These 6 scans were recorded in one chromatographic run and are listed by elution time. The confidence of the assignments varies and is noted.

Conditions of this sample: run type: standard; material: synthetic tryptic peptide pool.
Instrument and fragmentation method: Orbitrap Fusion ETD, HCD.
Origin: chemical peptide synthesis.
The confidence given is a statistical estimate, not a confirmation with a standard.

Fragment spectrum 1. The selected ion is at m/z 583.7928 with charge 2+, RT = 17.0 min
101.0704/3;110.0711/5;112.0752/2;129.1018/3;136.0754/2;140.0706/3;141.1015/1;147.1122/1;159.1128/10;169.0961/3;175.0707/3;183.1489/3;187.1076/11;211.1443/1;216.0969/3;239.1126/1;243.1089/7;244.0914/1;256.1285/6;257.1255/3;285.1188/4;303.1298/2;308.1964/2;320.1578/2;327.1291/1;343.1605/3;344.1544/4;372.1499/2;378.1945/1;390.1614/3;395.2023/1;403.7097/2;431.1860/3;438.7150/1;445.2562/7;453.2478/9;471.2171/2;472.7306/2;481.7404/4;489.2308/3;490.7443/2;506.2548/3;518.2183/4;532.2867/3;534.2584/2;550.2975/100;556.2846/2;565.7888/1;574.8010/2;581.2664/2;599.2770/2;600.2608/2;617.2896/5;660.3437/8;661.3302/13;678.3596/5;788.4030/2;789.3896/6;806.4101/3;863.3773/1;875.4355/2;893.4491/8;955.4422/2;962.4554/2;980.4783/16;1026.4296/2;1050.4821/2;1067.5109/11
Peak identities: y5 = 550.2975, y9 = 980.4783, y6-NH3 = 661.3302, y10 = 1067.5109, b2 = 187.1076, a2 = 159.1128, y4 = 453.2478, y8 = 893.4491, y6-H2O = 660.3437, internal PPLH = 445.2562, y2 = 243.1089, b3-H2O = 256.1285, y7-NH3 = 789.3896, y6 = 678.3596, imm H = 110.0711, b6 = 617.2896, internal SQQ = 344.1544, internal SSQ-H2O = 285.1188, y9-H2O++ = 481.7404, internal QQ = 257.1255, internal SQ = 216.0969, b4-H2O = 343.1605, internal PL-CO = 183.1489, y7 = 806.4101, internal SSQQ = 431.1860, b2-H2O = 169.0961, imm Q = 101.0704, b5 = 489.2308, internal SS = 175.0707, internal SSSQ = 390.1614, y5-H2O = 532.2867, y8-H2O = 875.4355, y7-H2O = 788.4030, b6-NH3 = 600.2608, internal PPL = 308.1964, y10++ = 534.2584, b5-H2O = 471.2171, y7++ = 403.7097, internal SSQ = 303.1298, y9++ = 490.7443, y10-NH3 = 1050.4821, b6-H2O = 599.2770, y7-NH3++ = 395.2023, y8-NH3++ = 438.7150, internal PL = 211.1443
Putative peptide: VSSSQQPPLHS
P(correct): 99%

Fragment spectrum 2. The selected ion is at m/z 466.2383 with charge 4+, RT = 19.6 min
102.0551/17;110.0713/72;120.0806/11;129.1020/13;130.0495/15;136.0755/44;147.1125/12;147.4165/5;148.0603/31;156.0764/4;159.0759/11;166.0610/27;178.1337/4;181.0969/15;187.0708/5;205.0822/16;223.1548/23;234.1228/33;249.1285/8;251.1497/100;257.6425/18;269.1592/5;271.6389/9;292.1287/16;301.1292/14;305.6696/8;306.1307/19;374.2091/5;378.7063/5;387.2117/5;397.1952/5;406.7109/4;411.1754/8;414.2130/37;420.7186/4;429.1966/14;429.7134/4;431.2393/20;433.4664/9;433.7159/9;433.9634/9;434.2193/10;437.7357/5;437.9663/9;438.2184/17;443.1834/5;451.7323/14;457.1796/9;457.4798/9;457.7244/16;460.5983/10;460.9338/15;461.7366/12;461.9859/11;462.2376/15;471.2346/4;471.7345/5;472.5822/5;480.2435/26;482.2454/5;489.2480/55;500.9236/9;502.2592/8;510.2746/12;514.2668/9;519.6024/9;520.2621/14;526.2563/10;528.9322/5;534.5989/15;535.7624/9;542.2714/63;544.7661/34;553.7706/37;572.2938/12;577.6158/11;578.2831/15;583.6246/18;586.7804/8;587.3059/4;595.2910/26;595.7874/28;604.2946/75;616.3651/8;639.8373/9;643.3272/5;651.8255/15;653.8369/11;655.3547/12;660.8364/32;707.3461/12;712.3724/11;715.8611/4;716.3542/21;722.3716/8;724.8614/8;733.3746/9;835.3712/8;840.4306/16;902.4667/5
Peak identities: b2 = 251.1497, y10++ = 604.2946, imm H = 110.0713, b4 = 542.2714, y8++ = 489.2480, imm Y = 136.0755, b3 = 414.2130, y9++ = 553.7706, y9-H2O++ = 544.7661, y11++ = 660.8364, y1 = 148.0603, y10-NH3++ = 595.7874, y8-H2O++ = 480.2435, y10-H2O++ = 595.2910, a2 = 223.1548, y12-NH3++ = 716.3542, y3 = 306.1307, y14+++ = 583.6246, imm E = 102.0551, y14++++ isotope = 438.2184, y7 = 840.4306, y2 = 205.0822, internal YQ = 292.1287, prec-NH3++++ isotope = 462.2376, y11-H2O++ = 651.8255, y1-H2O = 130.0495, internal HY = 301.1292, b5 = 655.3547, b14+++ = 572.2938, prec-H2O++++ = 461.7366, prec-NH3++++ = 461.9859, y6 = 712.3724, internal TG = 159.0759, b10++ = 653.8369, b7-H2O++ = 434.2193, b12+++ = 519.6024, b4++ = 271.6389, y14++++ = 437.9663, y12++ = 724.8614, b6++ = 378.7063, y4 = 443.1834, y2-H2O = 187.0708, y7++ = 420.7186, y12-H2O++ = 715.8611
Putative peptide: LHYQLTEHQRIHTGE
P(correct): 99%

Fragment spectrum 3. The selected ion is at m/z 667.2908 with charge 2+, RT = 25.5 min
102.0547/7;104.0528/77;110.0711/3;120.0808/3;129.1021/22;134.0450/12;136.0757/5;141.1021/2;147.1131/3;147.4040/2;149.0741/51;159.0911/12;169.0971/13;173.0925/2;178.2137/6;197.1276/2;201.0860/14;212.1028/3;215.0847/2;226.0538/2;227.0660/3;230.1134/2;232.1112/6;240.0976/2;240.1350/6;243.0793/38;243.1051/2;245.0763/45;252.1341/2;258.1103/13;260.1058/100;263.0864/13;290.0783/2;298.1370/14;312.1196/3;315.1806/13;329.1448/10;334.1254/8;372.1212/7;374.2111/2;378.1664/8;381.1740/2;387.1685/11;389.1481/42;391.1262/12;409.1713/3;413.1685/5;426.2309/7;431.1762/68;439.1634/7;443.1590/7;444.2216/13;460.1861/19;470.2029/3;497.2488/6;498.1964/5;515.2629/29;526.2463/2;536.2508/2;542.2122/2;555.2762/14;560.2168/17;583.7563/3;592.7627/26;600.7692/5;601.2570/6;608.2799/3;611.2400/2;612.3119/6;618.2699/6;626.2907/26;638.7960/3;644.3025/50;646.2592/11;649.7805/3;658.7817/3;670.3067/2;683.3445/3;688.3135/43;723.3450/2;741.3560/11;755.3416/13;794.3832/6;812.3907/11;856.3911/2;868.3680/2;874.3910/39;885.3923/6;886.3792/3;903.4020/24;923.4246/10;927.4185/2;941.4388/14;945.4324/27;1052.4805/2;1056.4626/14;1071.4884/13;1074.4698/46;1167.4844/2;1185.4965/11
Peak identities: b2 = 260.1058, imm M = 104.0528, y4 = 431.1762, y9 = 1074.4698, y2-H2O = 245.0763, y6 = 688.3135, b3 = 389.1481, y7 = 874.3910, b2-NH3 = 243.0793, internal EAWK = 515.2629, y8 = 945.4324, y10-H2O++ = 592.7627, b7 = 903.4020, b4 = 460.1861, y5 = 560.2168, internal EA = 201.0860, y9-H2O = 1056.4626, internal EPA = 298.1370, b9 = 1071.4884, y2 = 263.0864, internal WK = 315.1806, internal PA = 169.0971, internal WKE = 444.2216, internal QE = 258.1103, imm W = 159.0911, y1 = 134.0450, b5 = 646.2592, y10-NH3 = 1185.4965, internal EAW = 387.1685, internal QEA = 329.1448, y3 = 334.1254, b3-NH3 = 372.1212, internal KEPA = 426.2309, imm E = 102.0547, b4-NH3 = 443.1590, b7-H2O = 885.3923, a2 = 232.1112, a5 = 618.2699, b10++ = 600.7692, y4-H2O = 413.1685, prec-NH3++ = 658.7817, b7-NH3 = 886.3792, internal QE-H2O = 240.0976, y7-H2O = 856.3911, internal PA-CO = 141.1021, internal EA-CO = 173.0925, y6-H2O = 670.3067, y5-H2O = 542.2122, y8-H2O = 927.4185, b9++ = 536.2508, internal QE-CO = 230.1134
Putative peptide: MQEAWKEPAED
P(correct): 99%

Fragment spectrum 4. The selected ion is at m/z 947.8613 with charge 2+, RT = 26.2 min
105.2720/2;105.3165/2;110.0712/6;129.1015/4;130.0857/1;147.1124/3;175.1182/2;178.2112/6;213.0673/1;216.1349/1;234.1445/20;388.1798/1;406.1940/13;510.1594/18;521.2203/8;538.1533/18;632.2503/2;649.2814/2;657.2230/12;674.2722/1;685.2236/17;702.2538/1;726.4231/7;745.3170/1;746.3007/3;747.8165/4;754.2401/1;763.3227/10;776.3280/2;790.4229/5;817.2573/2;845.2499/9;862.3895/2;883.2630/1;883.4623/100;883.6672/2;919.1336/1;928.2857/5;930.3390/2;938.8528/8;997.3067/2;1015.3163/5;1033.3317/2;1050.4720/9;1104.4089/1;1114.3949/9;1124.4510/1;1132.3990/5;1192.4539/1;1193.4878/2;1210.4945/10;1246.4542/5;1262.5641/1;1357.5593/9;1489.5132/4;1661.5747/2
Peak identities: y2 = 234.1445, a4 = 510.1594, b4 = 538.1533, b5 = 685.2236, y4 = 406.1940, a5 = 657.2230, y11 = 1210.4945, y7 = 763.3227, b6 = 845.2499, y12 = 1357.5593, y10 = 1050.4720, b9-H2O = 1114.3949, y5 = 521.2203, prec-H2O++ = 938.8528, imm H = 110.0712, b10 = 1246.4542, b8-H2O = 1015.3163, b9 = 1132.3990, b7-H2O = 928.2857, y13++ = 747.8165, b12 = 1489.5132, y1-H2O = 129.1015, y1 = 147.1124, y7-NH3 = 746.3007, a6 = 817.2573, y8 = 862.3895, y6-NH3 = 632.2503, y11-NH3 = 1193.4878, y6 = 649.2814, b8 = 1033.3317, b14 = 1661.5747, y2-H2O = 216.1349, a9 = 1104.4089, internal PC[Carbamidomethyl]HFC[Carbamidomethyl] = 702.2538, y4-H2O = 388.1798, a2 = 213.0673, y1-NH3 = 130.0857, y7-H2O = 745.3170
Putative peptide: C[Pyro-carbamidomethyl]PC[Carbamidomethyl]HFC[Carbamidomethyl]TSVNQDGDSK
P(correct): 75%

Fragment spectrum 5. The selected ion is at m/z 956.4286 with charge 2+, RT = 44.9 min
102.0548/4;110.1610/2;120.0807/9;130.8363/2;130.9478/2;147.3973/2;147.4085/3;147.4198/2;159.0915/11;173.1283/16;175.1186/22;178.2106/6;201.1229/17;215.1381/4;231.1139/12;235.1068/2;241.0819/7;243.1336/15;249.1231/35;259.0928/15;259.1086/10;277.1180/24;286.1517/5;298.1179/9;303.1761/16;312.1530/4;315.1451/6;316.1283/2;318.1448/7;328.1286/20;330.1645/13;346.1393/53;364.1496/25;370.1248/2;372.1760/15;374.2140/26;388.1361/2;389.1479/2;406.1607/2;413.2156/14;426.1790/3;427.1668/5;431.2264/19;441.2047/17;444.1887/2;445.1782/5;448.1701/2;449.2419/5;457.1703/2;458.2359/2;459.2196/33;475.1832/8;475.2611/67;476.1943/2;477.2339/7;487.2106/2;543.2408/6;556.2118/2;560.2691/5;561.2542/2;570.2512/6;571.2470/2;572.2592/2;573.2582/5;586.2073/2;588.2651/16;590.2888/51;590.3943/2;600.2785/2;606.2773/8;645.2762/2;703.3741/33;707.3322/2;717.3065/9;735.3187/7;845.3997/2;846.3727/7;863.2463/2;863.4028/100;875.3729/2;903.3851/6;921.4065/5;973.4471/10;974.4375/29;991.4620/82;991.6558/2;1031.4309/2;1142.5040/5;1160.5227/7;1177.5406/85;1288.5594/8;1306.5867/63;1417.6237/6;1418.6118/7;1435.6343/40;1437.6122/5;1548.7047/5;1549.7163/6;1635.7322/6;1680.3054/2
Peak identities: y7 = 863.4028, y9 = 1177.5406, y8 = 991.4620, y4 = 475.2611, y10 = 1306.5867, b3-H2O = 346.1393, y5 = 590.2888, y11 = 1435.6343, a2 = 249.1231, b4-H2O = 459.2196, y6 = 703.3741, y8-NH3 = 974.4375, y3 = 374.2140, b3 = 364.1496, b2 = 277.1180, y1 = 175.1186, internal SL = 201.1229, b5-H2O = 588.2651, y2 = 303.1761, internal SL-CO = 173.1283, internal LE = 243.1336, internal EE = 259.0928, internal LEE = 372.1760, internal SLE = 330.1645, imm W = 159.0915, b2-H2O = 259.1086, y8-H2O = 973.4471, imm F = 120.0807, b6-H2O = 717.3065, internal EW-H2O = 298.1179, b5 = 606.2773, b4 = 477.2339, b6 = 735.3187, y11-NH3 = 1418.6118, y7-NH3 = 846.3727, internal EE-H2O = 241.0819, y9-NH3 = 1160.5227, y13 = 1635.7322, y12 isotope = 1549.7163, b7-H2O = 903.3851, y11-H2O = 1417.6237, internal WQ = 315.1451, y2-NH3 = 286.1517, y12 = 1548.7047, internal EEW-H2O = 427.1668, y5-NH3 = 573.2582, internal EEW = 445.1782, b7 = 921.4065, a4 = 449.2419, a1 = 102.0548, internal LE-CO = 215.1381, internal SLE-H2O = 312.1530, internal EWQ-H2O = 426.1790, internal C[Carbamidomethyl]LD = 389.1479, internal FS = 235.1068, a6 = 707.3322, internal EWQ = 444.1887, y10-NH3++ = 645.2762, y4-NH3 = 458.2359, y7-H2O = 845.3997, internal EW = 316.1283
Putative peptide: EFSLEEWQC[Carbamidomethyl]LDTAQR
P(correct): 99%

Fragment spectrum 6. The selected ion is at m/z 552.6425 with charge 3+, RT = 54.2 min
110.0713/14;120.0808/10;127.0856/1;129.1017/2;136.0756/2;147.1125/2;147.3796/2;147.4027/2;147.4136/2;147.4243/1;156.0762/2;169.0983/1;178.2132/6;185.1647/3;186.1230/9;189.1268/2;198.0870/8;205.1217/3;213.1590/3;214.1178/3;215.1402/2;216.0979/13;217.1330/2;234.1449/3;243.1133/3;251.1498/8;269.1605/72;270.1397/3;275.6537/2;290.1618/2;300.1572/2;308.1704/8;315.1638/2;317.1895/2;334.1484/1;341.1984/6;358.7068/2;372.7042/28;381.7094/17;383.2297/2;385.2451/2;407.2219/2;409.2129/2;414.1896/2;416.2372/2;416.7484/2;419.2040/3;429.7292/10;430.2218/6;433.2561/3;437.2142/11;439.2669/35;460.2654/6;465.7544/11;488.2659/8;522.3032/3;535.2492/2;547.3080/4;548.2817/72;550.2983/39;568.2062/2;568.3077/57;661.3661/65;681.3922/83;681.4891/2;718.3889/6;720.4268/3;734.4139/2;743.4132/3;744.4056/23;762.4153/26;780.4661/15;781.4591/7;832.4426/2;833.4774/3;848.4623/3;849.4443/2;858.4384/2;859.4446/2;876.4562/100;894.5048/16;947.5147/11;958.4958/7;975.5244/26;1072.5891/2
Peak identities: b7 = 876.4562, y6 = 681.3922, b4 = 548.2817, y2 = 269.1605, b5 = 661.3661, y5 = 568.3077, y5-H2O = 550.2983, y4 = 439.2669, b6-H2O++ = 372.7042, b6 = 762.4153, b8 = 975.5244, b6-H2O = 744.4056, b6++ = 381.7094, y8 = 894.5048, y7 = 780.4661, imm H = 110.0713, internal TN = 216.0979, internal EGIH = 437.2142, b7-H2O++ = 429.7292, internal NV-CO = 186.1230, internal GIH = 308.1704, b8++ = 488.2659, internal TN-H2O = 198.0870, y2-H2O = 251.1498, b8-NH3 = 958.4958, y7 isotope = 781.4591, b7-NH3++ = 430.2218, y6++ = 341.1984, a7 = 848.4623, b3 = 433.2561, internal VL = 213.1590, internal NV = 214.1178, internal VL-CO = 185.1647, imm Y = 136.0756, a6 = 734.4139, internal IT = 215.1402, y5-H2O++ = 275.6537, internal LEG = 300.1572, internal TNV = 315.1638, b7-H2O = 858.4384, b3++ = 217.1330, b2-NH3++ = 127.0856
Putative peptide: RIYDITNVLEGIHL
P(correct): 99%